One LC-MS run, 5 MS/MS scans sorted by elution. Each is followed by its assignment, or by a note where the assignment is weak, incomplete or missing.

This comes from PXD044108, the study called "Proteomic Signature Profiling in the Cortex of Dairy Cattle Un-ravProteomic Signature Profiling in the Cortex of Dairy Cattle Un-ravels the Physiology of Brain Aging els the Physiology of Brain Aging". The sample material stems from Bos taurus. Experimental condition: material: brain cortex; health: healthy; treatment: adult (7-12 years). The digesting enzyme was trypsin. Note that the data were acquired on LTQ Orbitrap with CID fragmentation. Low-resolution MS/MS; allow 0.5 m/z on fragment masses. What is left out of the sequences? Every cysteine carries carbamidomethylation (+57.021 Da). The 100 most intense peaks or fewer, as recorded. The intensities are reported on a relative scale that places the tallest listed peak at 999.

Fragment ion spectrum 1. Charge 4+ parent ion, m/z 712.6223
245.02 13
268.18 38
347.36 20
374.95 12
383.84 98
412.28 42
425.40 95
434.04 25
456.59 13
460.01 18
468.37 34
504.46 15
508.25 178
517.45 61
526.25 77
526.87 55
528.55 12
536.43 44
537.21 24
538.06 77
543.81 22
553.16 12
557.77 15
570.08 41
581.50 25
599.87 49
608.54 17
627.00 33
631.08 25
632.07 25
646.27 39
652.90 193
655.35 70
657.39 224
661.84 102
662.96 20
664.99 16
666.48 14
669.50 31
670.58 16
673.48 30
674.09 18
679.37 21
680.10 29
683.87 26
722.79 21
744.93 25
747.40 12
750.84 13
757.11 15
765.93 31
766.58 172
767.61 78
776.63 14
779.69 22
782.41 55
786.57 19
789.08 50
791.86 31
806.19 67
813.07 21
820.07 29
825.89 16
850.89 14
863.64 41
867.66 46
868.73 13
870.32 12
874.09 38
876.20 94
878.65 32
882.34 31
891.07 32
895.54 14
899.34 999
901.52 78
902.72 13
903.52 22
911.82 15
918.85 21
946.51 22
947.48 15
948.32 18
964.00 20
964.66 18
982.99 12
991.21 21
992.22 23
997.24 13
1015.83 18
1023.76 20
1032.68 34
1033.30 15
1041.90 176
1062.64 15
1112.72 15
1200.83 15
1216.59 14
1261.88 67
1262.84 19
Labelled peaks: y4 at 412.28 | y7 at 669.50 | y8 at 766.58 | y8++ at 383.84 | y9 at 867.66 | b5 at 468.37 | b6 at 581.50 | b9 at 946.51 | b12 at 1261.88 | b15++ at 779.69 | b17++ at 863.64 | b18++ at 899.34 | b20++ at 991.21 | b21++ at 1041.90 | y6-H2O at 536.43 | y7 isotope at 670.58 | y8 isotope at 767.61 | y9 isotope at 868.73 | b9 isotope at 947.48 | b12 isotope at 1262.84
What it could be:
* ADPALLNNHSN(deam)LKPAPAAPSTPDAAPAPK | 0.50
* ADPALLN(deam)NHSNLKPAPAAPSTPDAAPAPK | 0.25
* ADPALLNN(deam)HSNLKPAPAAPSTPDAAPAPK | 0.15
Same sequence; the site is what is uncertain.
Protein match: Cell cycle exit and neuronal differentiation 1 (CEND1, Q08DC9)

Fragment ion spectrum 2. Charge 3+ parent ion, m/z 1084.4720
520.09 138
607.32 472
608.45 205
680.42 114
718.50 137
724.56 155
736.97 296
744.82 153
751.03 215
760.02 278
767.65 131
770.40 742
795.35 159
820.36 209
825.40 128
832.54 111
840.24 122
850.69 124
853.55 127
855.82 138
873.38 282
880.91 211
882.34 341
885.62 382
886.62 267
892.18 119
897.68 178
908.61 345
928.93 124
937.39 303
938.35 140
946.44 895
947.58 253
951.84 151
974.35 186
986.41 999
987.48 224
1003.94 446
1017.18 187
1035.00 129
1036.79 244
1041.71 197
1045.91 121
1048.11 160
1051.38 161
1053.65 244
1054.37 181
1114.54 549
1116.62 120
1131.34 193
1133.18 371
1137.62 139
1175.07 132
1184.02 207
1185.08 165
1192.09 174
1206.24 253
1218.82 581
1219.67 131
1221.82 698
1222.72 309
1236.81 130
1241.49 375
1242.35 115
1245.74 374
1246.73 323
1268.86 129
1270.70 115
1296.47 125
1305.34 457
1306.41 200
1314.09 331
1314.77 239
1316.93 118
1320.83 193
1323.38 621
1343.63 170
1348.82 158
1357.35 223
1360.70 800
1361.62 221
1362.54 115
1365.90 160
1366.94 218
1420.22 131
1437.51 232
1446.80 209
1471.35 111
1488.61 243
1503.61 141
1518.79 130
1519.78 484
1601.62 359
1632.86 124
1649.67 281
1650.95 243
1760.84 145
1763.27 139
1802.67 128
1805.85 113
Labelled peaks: y5 at 607.32 | y6 at 770.40 | y7 at 885.62 | y8 at 986.41 | y9 at 1114.54 | y10 at 1245.74 | y11 at 1360.70 | y12 at 1488.61 | y13 at 1601.62 | b7 at 680.42 | b8 at 795.35 | b9 at 908.61 | b11 at 1218.82 | b14 at 1519.78 | b15 at 1650.95 | b16++ at 882.34 | b17++ at 946.44 | b18++ at 1003.94 | b21++ at 1184.02 | b22++ at 1241.49 | b23++ at 1323.38 | b24++ at 1366.94 | b25++ at 1446.80 | b26++ at 1503.61 | y11-NH3 at 1343.63 | b10-H2O at 1053.65 | y5 isotope at 608.45 | y7 isotope at 886.62 | y8 isotope at 987.48 | b11 isotope at 1219.67 | y10 isotope at 1246.73 | y11 isotope at 1361.62
What it could be:
* VSQGHNGDLYFSN(deam)VMLQDMQTDYSCNAR | 0.60
* VSQGHN(deam)GDLYFSNVMLQDMQTDYSCNAR | 0.25
Same sequence; the site is what is uncertain.
Protein match: Neurofascin (NFASC, A0A3Q1MFX0)

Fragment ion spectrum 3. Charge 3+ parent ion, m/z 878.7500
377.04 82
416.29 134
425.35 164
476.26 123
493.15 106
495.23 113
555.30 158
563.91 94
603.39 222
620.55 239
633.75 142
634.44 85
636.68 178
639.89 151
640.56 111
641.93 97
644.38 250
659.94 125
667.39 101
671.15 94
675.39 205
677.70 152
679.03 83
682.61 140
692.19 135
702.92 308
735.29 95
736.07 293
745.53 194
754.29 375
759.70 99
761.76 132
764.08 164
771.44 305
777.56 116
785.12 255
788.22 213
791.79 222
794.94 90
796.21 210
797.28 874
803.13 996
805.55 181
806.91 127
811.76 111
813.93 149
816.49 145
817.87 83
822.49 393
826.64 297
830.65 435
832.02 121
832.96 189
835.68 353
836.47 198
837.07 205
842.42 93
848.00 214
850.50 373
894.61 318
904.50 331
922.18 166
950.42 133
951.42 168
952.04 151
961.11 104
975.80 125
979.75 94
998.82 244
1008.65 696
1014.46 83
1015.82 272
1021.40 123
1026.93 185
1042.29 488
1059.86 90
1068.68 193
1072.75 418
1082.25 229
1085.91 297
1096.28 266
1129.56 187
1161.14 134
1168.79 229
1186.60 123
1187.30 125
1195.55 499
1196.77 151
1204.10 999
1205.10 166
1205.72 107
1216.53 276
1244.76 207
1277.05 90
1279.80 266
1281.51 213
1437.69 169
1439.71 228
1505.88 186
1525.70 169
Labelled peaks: y6 at 735.29 | y7 at 822.49 | y8 at 951.42 | y9 at 1008.65 | y11++ at 641.93 | y19+++ at 771.44 | b7 at 850.50 | b13++ at 813.93 | b19++ at 1129.56 | b21++ at 1244.76 | y5-NH3 at 603.39
What it could be:
* LLPFHLQ(deam)LFQNNCGESDQDTEK | 0.35
* LLPFHLQLFQN(deam)NCGESDQDTEK | 0.30
* LLPFHLQLFQ(deam)NNCGESDQDTEK | 0.10
* LLPFHLQLFQNN(deam)CGESDQDTEK | 0.10
Same sequence; the site is what is uncertain.
Protein match: ENDOD1 protein (ENDOD1, A7YY77)

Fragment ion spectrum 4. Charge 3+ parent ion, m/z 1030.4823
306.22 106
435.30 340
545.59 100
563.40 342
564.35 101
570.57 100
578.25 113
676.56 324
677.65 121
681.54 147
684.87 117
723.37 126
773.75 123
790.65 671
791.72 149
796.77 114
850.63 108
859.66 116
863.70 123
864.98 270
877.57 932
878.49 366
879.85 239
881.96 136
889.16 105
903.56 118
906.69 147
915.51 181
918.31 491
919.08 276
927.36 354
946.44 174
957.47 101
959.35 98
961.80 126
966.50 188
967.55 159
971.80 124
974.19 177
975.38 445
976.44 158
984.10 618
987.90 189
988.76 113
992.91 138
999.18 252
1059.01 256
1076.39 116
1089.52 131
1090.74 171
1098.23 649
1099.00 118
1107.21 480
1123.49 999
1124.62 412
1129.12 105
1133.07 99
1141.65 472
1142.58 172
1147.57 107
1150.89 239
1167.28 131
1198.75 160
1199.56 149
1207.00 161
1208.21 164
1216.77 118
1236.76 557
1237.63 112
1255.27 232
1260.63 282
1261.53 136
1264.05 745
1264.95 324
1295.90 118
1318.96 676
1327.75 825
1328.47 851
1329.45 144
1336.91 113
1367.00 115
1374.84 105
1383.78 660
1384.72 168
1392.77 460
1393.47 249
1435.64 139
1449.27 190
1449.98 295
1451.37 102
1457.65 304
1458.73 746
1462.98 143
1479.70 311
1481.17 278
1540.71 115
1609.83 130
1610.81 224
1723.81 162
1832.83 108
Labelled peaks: y2 at 306.22 | y3 at 435.30 | y4 at 563.40 | y5 at 676.56 | y6 at 790.65 | y7 at 877.57 | y9 at 1123.49 | y10 at 1236.76 | y14++ at 864.98 | y15++ at 915.51 | b5 at 570.57 | b10 at 1147.57 | b12++ at 681.54 | b13 at 1462.98 | b14 at 1609.83 | b16++ at 927.36 | b17++ at 984.10 | b19++ at 1107.21 | b20++ at 1150.89 | b22++ at 1264.05 | b23++ at 1328.47 | b24++ at 1392.77 | b14-H2O++ at 796.77 | b19-H2O++ at 1098.23 | b20-H2O++ at 1141.65 | b21-H2O++ at 1198.75 | b22-H2O++ at 1255.27 | b24-H2O++ at 1383.78 | b25-H2O++ at 1449.27 | b11 or y21++ at 1260.63 | y4 isotope at 564.35 | y5 isotope at 677.65 | y6 isotope at 791.72 | y7 isotope at 878.49 | y9 isotope at 1124.62 | y10 isotope at 1237.63
What it could be:
* LKEAQNTCAMLTTFN(deam)EIDMSNIQEMR | 0.35
* LKEAQN(deam)TCAMLTTFNEIDMSNIQEMR | 0.25
* LKEAQNTCAMLTTFNEIDMSNIQEMR at M+1 | 0.10

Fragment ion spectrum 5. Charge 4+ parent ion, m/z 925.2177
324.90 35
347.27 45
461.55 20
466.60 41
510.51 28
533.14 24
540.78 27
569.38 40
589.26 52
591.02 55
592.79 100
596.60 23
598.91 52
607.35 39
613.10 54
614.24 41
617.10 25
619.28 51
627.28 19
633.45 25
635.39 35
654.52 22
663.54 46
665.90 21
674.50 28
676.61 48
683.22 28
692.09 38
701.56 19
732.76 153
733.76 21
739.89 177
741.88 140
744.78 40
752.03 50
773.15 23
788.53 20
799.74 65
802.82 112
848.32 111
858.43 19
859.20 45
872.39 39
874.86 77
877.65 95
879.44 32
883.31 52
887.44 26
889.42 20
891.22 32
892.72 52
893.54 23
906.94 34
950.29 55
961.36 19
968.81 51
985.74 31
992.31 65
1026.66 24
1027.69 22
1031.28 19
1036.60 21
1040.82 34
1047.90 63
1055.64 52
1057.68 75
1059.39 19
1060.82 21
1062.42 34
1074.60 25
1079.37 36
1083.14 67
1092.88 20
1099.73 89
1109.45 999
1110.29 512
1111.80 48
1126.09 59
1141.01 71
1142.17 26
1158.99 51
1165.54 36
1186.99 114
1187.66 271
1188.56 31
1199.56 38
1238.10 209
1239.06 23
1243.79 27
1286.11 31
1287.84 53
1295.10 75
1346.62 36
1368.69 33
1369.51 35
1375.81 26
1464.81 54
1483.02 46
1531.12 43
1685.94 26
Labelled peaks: y3 at 347.27 | y19++ at 1109.45 | y19+++ at 739.89 | y21++ at 1186.99 | y22++ at 1238.10 | b6 at 619.28 | b20++ at 1099.73
What it could be:
* AIHIALDCCGLTGVPEQ(deam)FLTDTCPPKNLIDSLK | 0.55
* AIHIALDCCGLTGVPEQFLTDTCPPKN(deam)LIDSLK | 0.30
Same sequence; the site is what is uncertain.